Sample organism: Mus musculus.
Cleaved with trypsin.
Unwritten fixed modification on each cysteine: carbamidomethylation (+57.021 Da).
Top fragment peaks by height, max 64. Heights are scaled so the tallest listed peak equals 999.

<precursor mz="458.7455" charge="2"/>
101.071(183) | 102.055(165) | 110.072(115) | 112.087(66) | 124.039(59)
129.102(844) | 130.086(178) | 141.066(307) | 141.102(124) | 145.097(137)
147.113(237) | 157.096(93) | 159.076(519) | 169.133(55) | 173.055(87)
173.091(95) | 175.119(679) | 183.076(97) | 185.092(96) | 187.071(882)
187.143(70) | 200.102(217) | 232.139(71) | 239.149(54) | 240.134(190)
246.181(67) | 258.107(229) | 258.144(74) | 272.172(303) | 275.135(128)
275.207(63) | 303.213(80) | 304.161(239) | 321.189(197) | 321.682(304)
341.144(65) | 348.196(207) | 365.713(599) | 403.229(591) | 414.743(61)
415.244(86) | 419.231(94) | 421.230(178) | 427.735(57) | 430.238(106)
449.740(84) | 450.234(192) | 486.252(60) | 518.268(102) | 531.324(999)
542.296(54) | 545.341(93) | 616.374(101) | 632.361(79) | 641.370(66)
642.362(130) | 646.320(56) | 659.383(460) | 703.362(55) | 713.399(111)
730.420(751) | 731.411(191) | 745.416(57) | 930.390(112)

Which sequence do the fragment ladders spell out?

The uncharged mass of the precursor at m/z 458.7455 (2+) is 915.476 Da.

Take water plus a proton (19.018) as the start and read the y series from the C-terminus:
y1 175.119: +156.101 = R
y2 304.161: +129.042 = E
y3 403.229: +99.068 = V
y4 531.324: +128.095 = K
y5 659.383: +128.059 = Q
y6 730.420: +71.037 = A
Last y ion to MH+: 186.06 = a gap that could be W, or A + D, or E + G

Series: b; read from: N-terminus; start: a proton (1.007):
b(n) 187.071: +186.064 = a gap that could be W, or A + D, or E + G
b(n) 258.107: +71.036 = A

Combined: <186.064>AQKVER. These steps give only the mass of each gap.

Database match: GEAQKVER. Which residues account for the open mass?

186.064 = GE (calculated 186.064)
Whole peptide: calculated 915.477 Da, measured 915.476.

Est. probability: 99%
Annotated peaks: 101.071 (immonium Q) | 102.055 (immonium E) | 112.087 (immonium R-NH3) | 159.076 (a2) | 175.119 (y1) | 187.071 (b2) | 200.102 (internal-AQ) | 258.107 (b3) | 304.161 (y2) | 321.189 (y5-H2O²⁺) | 321.682 (y5-NH3²⁺) | 365.713 (y6²⁺) | 403.229 (y3) | 421.230 (y7-H2O²⁺) | 430.238 (y7²⁺) | 449.740 (parent-H2O²⁺) | 450.234 (parent-NH3²⁺) | 531.324 (y4) | 641.370 (y5-H2O) | 642.362 (y5-NH3) | 659.383 (y5) | 713.399 (y6-NH3) | 730.420 (y6)